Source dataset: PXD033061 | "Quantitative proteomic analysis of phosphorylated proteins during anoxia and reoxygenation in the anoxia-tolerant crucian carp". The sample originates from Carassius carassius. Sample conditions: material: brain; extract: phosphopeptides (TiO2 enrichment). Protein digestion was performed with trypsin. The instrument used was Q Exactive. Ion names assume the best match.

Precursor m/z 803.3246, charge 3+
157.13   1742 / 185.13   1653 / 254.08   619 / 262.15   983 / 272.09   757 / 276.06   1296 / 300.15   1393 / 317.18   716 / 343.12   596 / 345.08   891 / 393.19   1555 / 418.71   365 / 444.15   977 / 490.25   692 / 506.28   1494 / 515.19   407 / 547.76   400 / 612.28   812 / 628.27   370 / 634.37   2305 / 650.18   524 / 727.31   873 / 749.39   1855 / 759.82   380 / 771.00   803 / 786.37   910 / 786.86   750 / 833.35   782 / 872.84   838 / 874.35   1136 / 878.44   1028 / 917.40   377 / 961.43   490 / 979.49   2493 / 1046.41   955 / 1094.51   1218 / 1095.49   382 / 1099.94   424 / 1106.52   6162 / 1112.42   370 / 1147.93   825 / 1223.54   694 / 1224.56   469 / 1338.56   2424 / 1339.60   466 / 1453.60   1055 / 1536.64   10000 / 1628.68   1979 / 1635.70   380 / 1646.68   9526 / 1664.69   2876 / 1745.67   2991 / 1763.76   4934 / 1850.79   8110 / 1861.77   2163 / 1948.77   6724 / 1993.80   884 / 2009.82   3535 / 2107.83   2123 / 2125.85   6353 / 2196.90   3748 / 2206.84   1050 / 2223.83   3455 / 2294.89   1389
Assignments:
  262.15 y2
  393.19 y3
  506.28 y4
  634.37 y5
  749.39 y6
  878.44 y7
  979.49 y8
  490.25 y8++
  1094.51 y9
  547.76 y9++
  1223.54 y10
  612.28 y10++
  1338.56 y11
  1453.60 y12
  727.31 y12++
  1861.77 y15
  1948.77 y16
  2223.83 y18
  1112.42 y18++
  2294.89 y19
  1147.93 y19++
  185.13 b2
  300.15 b3
  1536.64 y13-H3PO4
  1664.69 y14-H3PO4
  1745.67 y14-NH3
  872.84 y14-H2O++
  1763.76 y15-H3PO4
  1850.79 y16-H3PO4
  1046.41 y17-NH3++
  2125.85 y18-H3PO4
  2206.84 y18-NH3
  2196.90 y19-H3PO4
  628.27 b6-H2O
  157.13 a2
  276.06 int(DC[Carbamidomethyl])
ID: IADC[Carbamidomethyl]SVQT[Phospho]DDEDTEDKLMSR (prob. 0.60) / IADC[Carbamidomethyl]S[Phospho]VQTDDEDTEDKLMSR (prob. 0.35)
Positional isomers that this scan does not fully resolve.
Precursor neutral mass: 2406.952 Da